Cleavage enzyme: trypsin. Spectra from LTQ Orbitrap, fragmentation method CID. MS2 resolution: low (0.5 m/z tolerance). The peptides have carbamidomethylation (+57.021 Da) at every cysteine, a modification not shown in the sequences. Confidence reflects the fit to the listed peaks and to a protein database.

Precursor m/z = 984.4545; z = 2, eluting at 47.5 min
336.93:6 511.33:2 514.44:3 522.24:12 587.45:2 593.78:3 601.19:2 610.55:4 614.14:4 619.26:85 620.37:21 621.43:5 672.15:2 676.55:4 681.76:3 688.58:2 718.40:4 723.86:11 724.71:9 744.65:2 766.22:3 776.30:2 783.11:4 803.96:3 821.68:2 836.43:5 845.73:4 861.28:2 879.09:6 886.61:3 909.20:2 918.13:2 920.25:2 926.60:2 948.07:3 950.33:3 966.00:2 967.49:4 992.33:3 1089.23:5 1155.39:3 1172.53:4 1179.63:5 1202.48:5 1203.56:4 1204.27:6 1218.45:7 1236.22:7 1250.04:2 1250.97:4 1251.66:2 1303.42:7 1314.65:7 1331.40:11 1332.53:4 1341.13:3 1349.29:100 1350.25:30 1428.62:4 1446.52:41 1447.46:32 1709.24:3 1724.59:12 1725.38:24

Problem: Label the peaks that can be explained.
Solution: {"718.40": "y6", "1202.48": "y11", "723.86": "y13²⁺ +PF", "766.22": "b7", "879.09": "b8 +I", "1724.59": "b16", "861.28": "b8-H2O", "1331.40": "b13-H2O", "522.24": "y4 or b5", "619.26": "y5 or b6", "1349.29": "b13 or y12", "1446.52": "y13 or b14", "1203.56": "y11 M+1"}

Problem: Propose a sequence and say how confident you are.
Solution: DYGGEPFINGEAVPYDPK 99%